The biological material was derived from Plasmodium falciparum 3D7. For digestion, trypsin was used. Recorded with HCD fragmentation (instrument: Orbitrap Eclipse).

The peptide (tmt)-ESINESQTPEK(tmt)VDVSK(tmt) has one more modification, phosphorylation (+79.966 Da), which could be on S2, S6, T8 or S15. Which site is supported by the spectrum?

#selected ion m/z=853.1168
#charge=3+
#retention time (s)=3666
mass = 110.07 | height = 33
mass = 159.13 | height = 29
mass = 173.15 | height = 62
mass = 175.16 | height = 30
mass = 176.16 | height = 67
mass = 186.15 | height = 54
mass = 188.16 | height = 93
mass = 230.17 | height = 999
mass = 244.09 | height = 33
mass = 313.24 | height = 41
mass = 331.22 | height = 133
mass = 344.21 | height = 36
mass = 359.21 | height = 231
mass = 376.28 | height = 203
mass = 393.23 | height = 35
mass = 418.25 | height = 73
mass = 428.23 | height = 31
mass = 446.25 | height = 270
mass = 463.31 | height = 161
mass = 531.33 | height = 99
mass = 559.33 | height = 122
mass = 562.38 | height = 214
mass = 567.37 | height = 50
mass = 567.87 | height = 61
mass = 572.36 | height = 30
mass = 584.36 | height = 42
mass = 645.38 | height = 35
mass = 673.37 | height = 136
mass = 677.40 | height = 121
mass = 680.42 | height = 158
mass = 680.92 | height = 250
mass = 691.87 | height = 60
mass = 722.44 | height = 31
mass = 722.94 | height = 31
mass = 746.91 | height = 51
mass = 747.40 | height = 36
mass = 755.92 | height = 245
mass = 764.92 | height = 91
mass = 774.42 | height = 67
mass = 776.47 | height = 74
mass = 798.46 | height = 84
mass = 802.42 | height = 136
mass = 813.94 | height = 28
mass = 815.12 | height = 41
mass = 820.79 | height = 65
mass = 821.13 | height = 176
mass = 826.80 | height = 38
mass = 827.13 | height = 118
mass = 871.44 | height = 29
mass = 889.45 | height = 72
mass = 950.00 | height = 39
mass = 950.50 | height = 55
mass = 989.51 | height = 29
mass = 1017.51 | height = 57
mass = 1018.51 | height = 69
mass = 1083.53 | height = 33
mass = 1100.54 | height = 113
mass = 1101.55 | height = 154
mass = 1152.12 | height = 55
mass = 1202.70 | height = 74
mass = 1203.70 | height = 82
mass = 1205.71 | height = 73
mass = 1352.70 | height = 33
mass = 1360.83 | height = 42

The position is T8, as in (tmt)-ESINESQT(ph)PEK(tmt)VDVSK(tmt). b6 at 889.45 and b7 at 1017.51 can be matched with the modification on T8, but not with it on S6. On the basis of b2 at 446.25, b4 at 673.37 and b5 at 802.42, the site that fits is T8, not S2. The ions y2 at 463.31, y3 at 562.38 and y8 2+ at 680.42 fit T8 and not S15.

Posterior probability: 0.99
Fragment ions: 230.17 [intact tag] | 331.22 [a1] | 359.21 [b1] | 376.28 [y1] | 418.25 [a2] | 428.23 [b2-H2O] | 446.25 [b2] | 463.31 [y2] | 531.33 [a3] | 559.33 [b3] | 562.38 [y3] | 567.37 [y6 2+] | 567.87 [y6 2+ M+1] | 572.36 [internal-K(tmt)VD] | 584.36 [internal-PEK(tmt)] | 645.38 [a4] | 673.37 [b4] | 677.40 [y4] | 680.42 [y8 2+] | 680.92 [y8 2+ M+1] | 774.42 [a5] | 776.47 [y5] | 798.46 [internal-PEK(tmt)VD] | 802.42 [b5] | 871.44 [b6-H2O] | 889.45 [b6] | 989.51 [a7] | 1017.51 [b7] | 1018.51 [b7 M+1] | 1100.54 [b8-H3PO4] | 1101.55 [b8-H3PO4 M+1]